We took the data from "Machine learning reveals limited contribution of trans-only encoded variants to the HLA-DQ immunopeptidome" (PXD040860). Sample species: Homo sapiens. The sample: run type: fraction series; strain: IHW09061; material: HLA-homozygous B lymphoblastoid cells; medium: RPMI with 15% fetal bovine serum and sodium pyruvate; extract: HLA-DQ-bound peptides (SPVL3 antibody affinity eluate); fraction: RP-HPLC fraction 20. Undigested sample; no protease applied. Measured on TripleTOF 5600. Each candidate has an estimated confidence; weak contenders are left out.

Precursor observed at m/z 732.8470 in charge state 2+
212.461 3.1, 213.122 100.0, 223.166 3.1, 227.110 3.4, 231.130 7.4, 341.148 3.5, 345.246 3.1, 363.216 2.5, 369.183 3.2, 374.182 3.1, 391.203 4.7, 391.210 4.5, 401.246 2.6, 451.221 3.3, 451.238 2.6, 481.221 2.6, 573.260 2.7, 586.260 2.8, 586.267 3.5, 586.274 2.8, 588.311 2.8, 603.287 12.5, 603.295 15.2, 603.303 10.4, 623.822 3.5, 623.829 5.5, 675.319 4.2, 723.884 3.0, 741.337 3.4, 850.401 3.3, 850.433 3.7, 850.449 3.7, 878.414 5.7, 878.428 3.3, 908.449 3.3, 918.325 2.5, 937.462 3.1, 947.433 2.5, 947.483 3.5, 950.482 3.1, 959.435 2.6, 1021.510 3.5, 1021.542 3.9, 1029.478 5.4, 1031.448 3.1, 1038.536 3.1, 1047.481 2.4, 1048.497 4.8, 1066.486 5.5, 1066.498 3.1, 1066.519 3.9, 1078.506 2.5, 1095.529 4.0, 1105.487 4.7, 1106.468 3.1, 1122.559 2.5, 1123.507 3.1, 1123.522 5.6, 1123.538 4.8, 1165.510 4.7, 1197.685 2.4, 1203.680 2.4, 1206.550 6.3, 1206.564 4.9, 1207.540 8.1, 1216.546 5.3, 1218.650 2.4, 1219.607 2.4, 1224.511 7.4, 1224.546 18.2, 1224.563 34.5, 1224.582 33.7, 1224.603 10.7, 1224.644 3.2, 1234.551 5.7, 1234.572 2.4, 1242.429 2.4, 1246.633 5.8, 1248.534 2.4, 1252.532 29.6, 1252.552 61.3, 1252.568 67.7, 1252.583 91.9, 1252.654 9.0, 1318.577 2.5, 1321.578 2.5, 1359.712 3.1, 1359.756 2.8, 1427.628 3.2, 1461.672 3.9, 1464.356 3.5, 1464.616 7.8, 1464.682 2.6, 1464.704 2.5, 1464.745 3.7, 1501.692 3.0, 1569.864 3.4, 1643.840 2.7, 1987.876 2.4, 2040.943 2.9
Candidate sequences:
* RSFPDQFSTGEPP (confidence 99%)
Molecular formula: C65H93N17O22
Precursor error: +7.7 ppm
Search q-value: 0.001
Protein's organism: Homo sapiens
Precursor neutral mass: 1463.679 Da
Annotated peaks: y2 at 213.12, b3 at 391.21, b5 at 603.29, b7 at 878.41, b9 at 1066.50, b10 at 1123.52, b11 at 1252.55, b12 2+ at 675.32, b2-NH3 at 227.11, b3-NH3 at 374.18, b5-NH3 at 586.26, b8-H2O at 947.43, b9-H2O at 1048.50, b10-H2O at 1105.49, b10-NH3 at 1106.47, b11-H2O at 1234.55, a3 at 363.22, a7 at 850.43, a10 at 1095.53, a11 at 1224.56, p at 1464.68, internal PDQ at 341.15